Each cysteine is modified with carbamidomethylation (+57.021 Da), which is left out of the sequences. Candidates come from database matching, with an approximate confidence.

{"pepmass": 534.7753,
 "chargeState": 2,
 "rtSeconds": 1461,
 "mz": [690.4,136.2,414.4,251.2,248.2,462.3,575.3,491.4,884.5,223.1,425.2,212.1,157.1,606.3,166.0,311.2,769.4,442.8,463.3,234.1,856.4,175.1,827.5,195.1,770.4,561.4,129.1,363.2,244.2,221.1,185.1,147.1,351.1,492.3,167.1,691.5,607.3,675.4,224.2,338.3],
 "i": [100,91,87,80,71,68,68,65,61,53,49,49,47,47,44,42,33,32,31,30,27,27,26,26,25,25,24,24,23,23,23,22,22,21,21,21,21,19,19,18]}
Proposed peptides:
1) SPGHDISSLR	0.99
Chemical formula: C44H73N15O16 | Mass error: +0.1 ppm | Intensity explained: 42% | Measured neutral mass: 1067.536 Da
Peak labels: y1 = 175.1; y4 = 462.3; y5 = 575.3; y6 = 690.4; y7 = 827.5; y7^2 = 414.4; y8 = 884.5; y8^2 = 442.8; y9^2 = 491.4; b2 = 185.1; b6 = 607.3; a2 = 157.1; a4 = 351.1; y6+i = 691.5

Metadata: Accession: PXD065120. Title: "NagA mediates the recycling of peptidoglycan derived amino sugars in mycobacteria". Biological source: Mycolicibacterium smegmatis. Conditions of this sample: material: whole cells; medium: Middlebrook 7H9; time: mid-exponential phase (OD600 0.8); genotype: wild type. Protein cleavage by trypsin. Instrument = Orbitrap Fusion. The fragment scans are low resolution (about ±0.5 m/z).